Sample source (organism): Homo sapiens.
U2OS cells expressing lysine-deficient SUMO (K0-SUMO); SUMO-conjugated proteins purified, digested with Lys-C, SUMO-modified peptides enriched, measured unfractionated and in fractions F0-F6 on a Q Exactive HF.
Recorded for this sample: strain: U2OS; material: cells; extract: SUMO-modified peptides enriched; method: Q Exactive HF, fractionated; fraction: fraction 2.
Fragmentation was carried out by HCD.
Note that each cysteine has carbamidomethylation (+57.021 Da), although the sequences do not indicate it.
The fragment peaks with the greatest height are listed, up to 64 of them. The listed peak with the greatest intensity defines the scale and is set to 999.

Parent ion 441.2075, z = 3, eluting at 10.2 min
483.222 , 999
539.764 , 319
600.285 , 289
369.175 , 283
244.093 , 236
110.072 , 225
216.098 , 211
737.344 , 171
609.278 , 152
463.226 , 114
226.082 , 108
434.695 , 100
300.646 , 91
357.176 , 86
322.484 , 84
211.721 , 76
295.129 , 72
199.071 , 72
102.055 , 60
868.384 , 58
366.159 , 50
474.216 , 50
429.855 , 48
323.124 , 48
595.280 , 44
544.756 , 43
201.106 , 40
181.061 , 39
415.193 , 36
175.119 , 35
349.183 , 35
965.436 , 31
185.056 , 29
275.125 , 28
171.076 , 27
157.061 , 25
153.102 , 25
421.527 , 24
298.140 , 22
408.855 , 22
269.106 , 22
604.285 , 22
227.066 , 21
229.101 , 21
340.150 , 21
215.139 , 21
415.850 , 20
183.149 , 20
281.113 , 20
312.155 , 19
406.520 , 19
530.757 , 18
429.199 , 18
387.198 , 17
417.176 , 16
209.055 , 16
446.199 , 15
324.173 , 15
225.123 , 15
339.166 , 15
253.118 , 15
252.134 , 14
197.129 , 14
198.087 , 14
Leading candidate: NELPMHHNSSR (prob. 99%)
Elemental formula: C53H84N20O18S; Error: +1.0 ppm; Backbone bonds with an ion: 9 of 10; Protein: Centromere protein C (CENPC, Q03188); Position in protein: 548-558; Measured neutral mass: 1320.601 Da; Order not fixed by the main ion series: none
Identified fragments: 102.055 -> E immonium, 110.072 -> H immonium, 175.119 -> y1, 201.106 -> internal PM-CO, 216.098 -> a2, 226.082 -> b2-H2O, 227.066 -> b2-NH3, 229.101 -> internal PM, 244.093 -> b2, 269.106 -> internal MH, 275.125 -> internal HH, 300.646 -> y5++, 322.484 -> y8+++, 339.166 -> b3-H2O, 340.150 -> b3-NH3, 349.183 -> y3, 357.176 -> b3, 366.159 -> internal PMH, 369.175 -> y6++, 434.695 -> y7++, 446.199 -> y4-NH3, 463.226 -> y4, 474.216 -> y8-H2O++, 483.222 -> y8++, 530.757 -> y9-H2O++, 539.764 -> y9++, 595.280 -> y10-H2O++, 600.285 -> y5, 604.285 -> y10++, 737.344 -> y6, 868.384 -> y7, 965.436 -> y8